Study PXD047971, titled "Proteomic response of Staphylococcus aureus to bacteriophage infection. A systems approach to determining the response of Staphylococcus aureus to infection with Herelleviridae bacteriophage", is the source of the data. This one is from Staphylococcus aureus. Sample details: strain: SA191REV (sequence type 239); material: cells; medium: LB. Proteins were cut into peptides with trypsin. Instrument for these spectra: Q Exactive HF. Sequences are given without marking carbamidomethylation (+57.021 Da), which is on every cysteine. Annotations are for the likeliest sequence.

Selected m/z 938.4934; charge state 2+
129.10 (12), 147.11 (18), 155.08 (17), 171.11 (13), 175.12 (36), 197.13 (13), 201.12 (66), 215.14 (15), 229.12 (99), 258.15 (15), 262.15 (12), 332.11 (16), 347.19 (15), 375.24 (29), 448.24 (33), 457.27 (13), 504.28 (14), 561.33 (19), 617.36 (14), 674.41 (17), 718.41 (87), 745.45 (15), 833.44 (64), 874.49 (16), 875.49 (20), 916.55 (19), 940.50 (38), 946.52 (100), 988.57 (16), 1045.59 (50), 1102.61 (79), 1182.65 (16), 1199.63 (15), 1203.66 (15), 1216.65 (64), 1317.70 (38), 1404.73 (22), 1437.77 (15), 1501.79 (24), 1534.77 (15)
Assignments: {"y8": 946.52, "y6": 718.41, "y10": 1102.61, "int. LS": 201.12, "y7": 833.44, "y11": 1216.65, "y9": 1045.59, "y12": 1317.70, "y1": 175.12, "y3": 375.24, "y14": 1501.79, "y13": 1404.73, "int. GP": 155.08, "y11-NH3": 1199.63, "int. TL": 215.14, "y5": 617.36, "y4": 504.28, "int. TLEL": 457.27, "int. TL-H2O": 197.13, "b2": 171.11, "y2": 262.15}
Matches:
- LGFGPSTNGVIDTLELSR: 99%
Molecular formula: C82H134N22O28
Calculated mass: 1874.9738 Da
Error: -0.8 ppm
Intensity explained: 65%
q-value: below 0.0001
Measured neutral mass: 1874.972 Da
Another precursor seems to contribute: VEISDESQLEALLTAEK (2+, m/z 937.98): y1 147.11, b2 229.12, y3 347.19, y4 448.24, y5 561.33, y6 674.41, y7 745.45, y8 874.49